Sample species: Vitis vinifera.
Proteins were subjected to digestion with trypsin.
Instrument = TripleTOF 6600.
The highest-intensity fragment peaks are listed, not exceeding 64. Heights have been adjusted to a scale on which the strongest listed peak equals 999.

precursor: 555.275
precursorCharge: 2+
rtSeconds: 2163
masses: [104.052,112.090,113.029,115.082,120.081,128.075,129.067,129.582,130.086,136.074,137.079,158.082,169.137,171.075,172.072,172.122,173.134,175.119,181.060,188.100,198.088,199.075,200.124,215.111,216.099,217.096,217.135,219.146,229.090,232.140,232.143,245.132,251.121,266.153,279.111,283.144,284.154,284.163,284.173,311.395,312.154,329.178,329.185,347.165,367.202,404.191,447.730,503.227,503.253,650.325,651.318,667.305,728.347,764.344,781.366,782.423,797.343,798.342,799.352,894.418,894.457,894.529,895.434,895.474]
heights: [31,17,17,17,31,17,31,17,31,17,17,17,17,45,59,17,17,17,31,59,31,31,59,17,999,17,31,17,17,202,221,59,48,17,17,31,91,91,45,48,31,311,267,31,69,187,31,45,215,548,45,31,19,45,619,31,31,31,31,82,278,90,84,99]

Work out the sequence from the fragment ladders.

Precursor at m/z 555.275 and 2+, hence neutral mass 1108.535 Da.

From a start of water plus a proton (19.018), the y ions read from the C-terminal end:
y1 175.119: +156.101 = R
y2 232.140: +57.021 = G
y3 347.165: +115.025 = D
y4 404.191: +57.026 = G
y5 503.253: +99.062 = V
y6 650.325: +147.072 = F
y7 781.366: +131.041 = M
y8 894.457: +113.091 = L/I
Mass difference, last y ion to MH+: 215.09 = a mass that would fit N + T, or Q + S

Beginning at a proton (1.007), read the b ions from the N-terminus:
b2 216.099: +215.092 = a mass that would fit N + T, or Q + S
b3 329.185: +113.086 = L/I

Reading, N- to C-terminus: {215.092}LMFVGDGR (unresolved stretches are given as masses). Leu and Ile weigh the same, so both are written L.

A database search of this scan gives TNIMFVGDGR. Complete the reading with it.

The gap of 215.092 is TN, calculated 215.091.
Whole peptide: calculated 1108.534 Da, measured 1108.535.

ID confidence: almost certain, 99%
Annotated peaks: 175.12: y(1); 232.14: y(2); 347.17: y(3); 404.19: y(4); 503.25: y(5); 650.33: y(6); 781.37: y(7); 894.46: y(8); 447.73: y(8)^2+; 216.10: b(2); 329.19: b(3); 215.11: y(2)-17; 764.34: y(7)-17; 198.09: b(2)-18; 199.08: b(2)-17; 312.15: b(3)-17; 188.10: a(2); 217.14: int(IM-28); 245.13: int(IM); 104.05: immonium M; 112.09: immonium R-17; 120.08: immonium F; 651.32: y(6) M+1; 895.47: y(8) M+1